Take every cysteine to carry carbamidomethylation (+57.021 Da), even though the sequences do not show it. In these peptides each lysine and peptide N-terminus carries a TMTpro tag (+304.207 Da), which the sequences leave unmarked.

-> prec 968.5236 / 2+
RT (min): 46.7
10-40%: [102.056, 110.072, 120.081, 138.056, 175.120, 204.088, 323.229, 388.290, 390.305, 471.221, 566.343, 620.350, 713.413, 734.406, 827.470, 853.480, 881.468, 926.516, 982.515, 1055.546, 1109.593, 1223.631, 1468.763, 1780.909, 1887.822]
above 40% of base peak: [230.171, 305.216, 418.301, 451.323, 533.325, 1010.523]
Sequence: LDSNFEVNFDK
Posterior probability: 0.99
Elemental formula: C75[13C]14H136N16[15N]4O27
Explained intensity: 67%
Precursor neutral mass: 1935.033 Da
Order taken from the database: none
Peaks accounted for: 102.056 immonium E | 120.081 immonium F | 305.216 tag ion | 390.305 a1 | 418.301 b1 | 451.323 y1 | 533.325 b2 | 566.343 y2 | 620.350 b3 | 713.413 y3 | 734.406 b4 | 827.470 y4 | 853.480 a5 | 881.468 b5 | 926.516 y5 | 982.515 a6 | 1010.523 b6 | 1109.593 b7 | 1223.631 b8

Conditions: Sample organism: Mus musculus. Sample conditions: material: medial prefrontal cortex. Protein cleavage by trypsin. What were the spectra measured on? Orbitrap Fusion Lumos.